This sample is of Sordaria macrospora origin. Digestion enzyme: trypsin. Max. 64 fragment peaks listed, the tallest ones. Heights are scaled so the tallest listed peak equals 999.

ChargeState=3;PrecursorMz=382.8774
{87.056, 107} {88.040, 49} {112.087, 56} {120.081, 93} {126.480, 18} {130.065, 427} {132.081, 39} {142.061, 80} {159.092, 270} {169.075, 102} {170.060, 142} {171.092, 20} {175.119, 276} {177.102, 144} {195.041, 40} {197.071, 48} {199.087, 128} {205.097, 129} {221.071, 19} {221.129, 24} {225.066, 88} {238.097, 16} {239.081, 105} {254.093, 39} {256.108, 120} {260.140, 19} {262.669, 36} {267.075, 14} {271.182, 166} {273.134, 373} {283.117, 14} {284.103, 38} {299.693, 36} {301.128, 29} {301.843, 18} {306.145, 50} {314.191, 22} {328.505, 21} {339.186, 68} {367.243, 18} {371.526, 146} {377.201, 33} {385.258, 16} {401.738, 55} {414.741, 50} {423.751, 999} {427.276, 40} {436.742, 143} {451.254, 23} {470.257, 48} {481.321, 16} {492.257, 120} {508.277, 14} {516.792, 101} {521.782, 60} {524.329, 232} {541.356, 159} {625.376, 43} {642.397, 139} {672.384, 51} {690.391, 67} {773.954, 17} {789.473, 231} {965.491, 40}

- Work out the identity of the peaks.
  175.119 -> y1, 541.356 -> y4, 271.182 -> y4++, 789.473 -> y6, 423.751 -> y7++, 516.792 -> y8++, 301.128 -> b2, 314.191 -> y2-NH3, 427.276 -> y3-NH3, 524.329 -> y4-NH3, 262.669 -> y4-NH3++, 625.376 -> y5-NH3, 414.741 -> y7-H2O++, 508.277 -> y8-NH3++, 283.117 -> b2-H2O, 284.103 -> b2-NH3, 87.056 -> a1, 273.134 -> a2, 377.201 -> parent-NH3+++, 177.102 -> int(GF-CO), 205.097 -> int(GF), 306.145 -> int(GFT), 367.243 -> int(PLR), 112.087 -> immonium R-NH3, 120.081 -> immonium F, 159.092 -> immonium W

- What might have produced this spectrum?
  NWGFTPLRR
Match confidence: 0.99

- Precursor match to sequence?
  Error +0.8 ppm vs. calculated m/z 382.8771.

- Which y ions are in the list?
  y1, y4, y6, y7 and y8.

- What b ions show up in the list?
  b2.